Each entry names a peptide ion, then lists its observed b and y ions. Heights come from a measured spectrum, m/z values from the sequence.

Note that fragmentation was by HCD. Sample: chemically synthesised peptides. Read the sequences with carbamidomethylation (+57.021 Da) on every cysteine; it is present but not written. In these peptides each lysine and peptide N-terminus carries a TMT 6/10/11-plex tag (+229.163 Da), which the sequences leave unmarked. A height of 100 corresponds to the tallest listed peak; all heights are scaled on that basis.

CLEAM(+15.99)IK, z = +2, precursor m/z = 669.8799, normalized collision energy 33
376.276 87 y1
390.201 100 b1
475.283 17 y6^2+
489.360 35 y2
503.285 45 b2
632.328 88 b3
636.395 11 y3
703.365 40 b4
707.432 21 y4
836.475 12 y5
850.400 14 b5
949.559 11 y6
963.484 9 b6

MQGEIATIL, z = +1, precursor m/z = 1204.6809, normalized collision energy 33
245.186 1 y2
361.211 37 b1
489.269 36 b2
546.291 16 b3
675.333 100 b4
788.417 46 b5
859.455 35 b6
960.502 22 b7
1073.586 4 b8

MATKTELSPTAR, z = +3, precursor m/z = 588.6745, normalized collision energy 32
175.119 71 y1
361.211 24 b1
432.248 12 b2
444.257 12 y4
445.780 18 b4^2+
496.304 12 b5^2+
531.289 12 y5
560.825 71 b6^2+
616.364 6 y9^2+
617.367 47 b7^2+
644.373 29 y6
660.883 100 b8^2+
666.888 18 y10^2+
702.406 53 y11^2+
759.934 47 b10^2+
773.415 12 y7
795.452 47 b11^2+
874.463 12 y8

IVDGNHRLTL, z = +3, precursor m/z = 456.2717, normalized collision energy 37
132.102 25 y1
233.150 19 y2
320.200 19 y5^2+
343.254 100 b1
377.222 1 y6^2+
405.733 9 y7^2+
433.240 8 b6^2+
442.323 51 b2
463.246 3 y8^2+
502.335 31 y4
511.291 42 b7^2+
512.780 2 y9^2+
557.350 97 b3
567.833 6 b8^2+
614.371 33 b4
618.357 4 b9^2+
639.394 29 y5
728.414 27 b5
753.437 6 y6
810.458 8 y7
865.473 5 b6
925.485 5 y8
1024.553 3 y9

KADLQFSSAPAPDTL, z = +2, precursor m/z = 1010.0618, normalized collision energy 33
132.102 2 y1
233.150 15 y2
348.177 5 y3
445.229 100 y4
516.266 8 y5
587.428 22 b1
613.319 52 y6
624.871 31 b7^2+
658.465 6 b2
668.387 42 b8^2+
684.356 10 y7
703.906 74 b9^2+
752.432 12 b10^2+
773.492 33 b3
787.951 30 b11^2+
886.576 10 b4
893.991 7 b13^2+
944.514 6 b14^2+
1014.635 20 b5
1161.703 12 b6
1248.735 11 b7
1335.767 20 b8
1406.804 35 b9
1574.894 10 b11

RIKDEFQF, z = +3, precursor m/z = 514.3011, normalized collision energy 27
166.086 19 y1
193.639 3 b1^2+
294.145 7 y2
428.810 3 b3^2+
486.324 100 b4^2+
550.845 15 b5^2+
570.256 7 y4
624.379 18 b6^2+
688.409 29 b7^2+

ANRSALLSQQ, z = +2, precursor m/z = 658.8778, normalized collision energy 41
147.076 80 y1
275.135 14 y2
301.207 21 b1
362.167 12 y3
365.214 42 b5^2+
415.250 15 b2
421.756 100 b6^2+
475.251 3 y4
478.298 76 b7^2+
521.814 77 b8^2+
571.351 20 b3
585.843 62 b9^2+
658.383 12 b4
659.372 98 y6
729.421 27 b5
842.505 53 b6
902.505 6 y8
955.589 24 b7
1016.548 12 y9
1042.621 24 b8
1170.679 8 b9

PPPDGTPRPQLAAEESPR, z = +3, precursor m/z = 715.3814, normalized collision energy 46
175.119 93 y1
272.172 59 y2
327.223 28 b1
359.204 100 y3
488.246 54 y4
524.293 6 b8^2+
617.289 10 y5
636.355 67 b4
636.849 10 b10^2+
675.860 19 y12^2+
688.326 22 y6
693.377 30 b5
728.909 9 b12^2+
754.894 57 y14^2+
759.363 41 y7
794.425 23 b6
828.949 14 b14^2+
860.934 10 y16^2+
872.447 25 y8
909.461 12 y17^2+
1000.506 9 y9
1097.559 68 y10